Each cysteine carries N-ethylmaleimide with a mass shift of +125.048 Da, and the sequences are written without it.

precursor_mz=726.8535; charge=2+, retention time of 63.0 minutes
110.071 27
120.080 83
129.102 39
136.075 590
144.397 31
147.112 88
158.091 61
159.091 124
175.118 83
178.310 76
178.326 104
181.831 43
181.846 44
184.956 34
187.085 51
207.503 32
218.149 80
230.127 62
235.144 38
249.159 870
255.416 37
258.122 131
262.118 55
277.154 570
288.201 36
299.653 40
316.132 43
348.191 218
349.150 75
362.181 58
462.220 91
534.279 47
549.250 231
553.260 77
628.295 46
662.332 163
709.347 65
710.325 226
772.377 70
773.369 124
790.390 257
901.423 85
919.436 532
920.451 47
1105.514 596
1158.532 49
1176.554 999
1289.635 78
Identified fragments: 129.102 is y1-H2O, 136.075 is imm(Y), 147.112 is y1, 159.091 is imm(W), 218.149 is y2, 230.127 is int. AW-CO, 249.159 is a2, 258.122 is int. AW, 277.154 is b2, 348.191 is b3, 462.220 is y4, 549.250 is y5, 553.260 is y9++, 662.332 is y6, 772.377 is y7-H2O, 790.390 is y7, 901.423 is y8-H2O, 919.436 is y8, 1105.514 is y9, 1158.532 is y10-H2O, 1176.554 is y10, 1289.635 is y11
Proposed sequence: YLAWEQLSDEAK (99%)
PTMs: none; Theoretical neutral mass: 1451.6933 Da; Mass error: -0.6 ppm; Bond coverage: 10 of 11; Neutral mass: 1451.692 Da; Order not shown by the fragments: D9-E10

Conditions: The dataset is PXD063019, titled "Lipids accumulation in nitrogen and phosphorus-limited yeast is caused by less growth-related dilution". Organisms in this study: Yarrowia lipolytica and Rhodotorula toruloides. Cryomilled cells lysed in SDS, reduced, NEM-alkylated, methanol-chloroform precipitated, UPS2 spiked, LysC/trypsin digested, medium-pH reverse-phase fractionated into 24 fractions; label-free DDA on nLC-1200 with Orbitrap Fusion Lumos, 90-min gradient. Cleavage enzyme: trypsin. Precursor fragmentation: HCD.